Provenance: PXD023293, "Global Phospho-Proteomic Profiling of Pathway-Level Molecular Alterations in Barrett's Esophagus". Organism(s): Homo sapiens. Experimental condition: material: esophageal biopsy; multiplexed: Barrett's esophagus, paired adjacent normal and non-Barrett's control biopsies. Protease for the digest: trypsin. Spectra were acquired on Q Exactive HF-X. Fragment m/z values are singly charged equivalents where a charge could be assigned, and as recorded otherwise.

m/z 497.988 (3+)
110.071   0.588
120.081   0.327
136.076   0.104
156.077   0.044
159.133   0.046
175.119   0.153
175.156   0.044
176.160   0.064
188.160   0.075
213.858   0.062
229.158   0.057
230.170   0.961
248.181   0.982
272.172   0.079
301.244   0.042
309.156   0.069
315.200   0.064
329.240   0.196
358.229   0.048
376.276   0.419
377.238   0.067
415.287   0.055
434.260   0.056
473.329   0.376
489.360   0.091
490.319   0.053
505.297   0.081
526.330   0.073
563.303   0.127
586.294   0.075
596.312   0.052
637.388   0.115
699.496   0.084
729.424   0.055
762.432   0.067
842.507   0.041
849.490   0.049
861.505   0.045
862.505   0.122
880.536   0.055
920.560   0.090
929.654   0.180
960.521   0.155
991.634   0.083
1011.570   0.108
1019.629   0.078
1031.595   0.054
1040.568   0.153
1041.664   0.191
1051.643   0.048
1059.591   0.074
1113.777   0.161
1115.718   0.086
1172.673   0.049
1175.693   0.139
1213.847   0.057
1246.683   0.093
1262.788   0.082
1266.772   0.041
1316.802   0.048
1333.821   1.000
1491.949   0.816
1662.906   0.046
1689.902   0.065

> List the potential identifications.
(+229.16)-FADK(+229.16)VPK(+229.16)
Estimated confidence: 95%

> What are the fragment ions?
- tag ion, 230.170
- precursor, 1491.949
- y1, 376.276
- y2, 473.329
- Imm-F, 120.081
- y4, 929.654
- b3, 563.303
- b4, 920.560
- y6, 1115.718
- a5, 991.634
- b5, 1019.629
- b1, 377.238

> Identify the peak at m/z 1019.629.
The peak at m/z 1019.629 comes from b5, that is, the first 5 residues (FADKV), charge 1+.

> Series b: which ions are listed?
b1, b3, b4 and b5.

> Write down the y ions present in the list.
y1, y2, y4 and y6.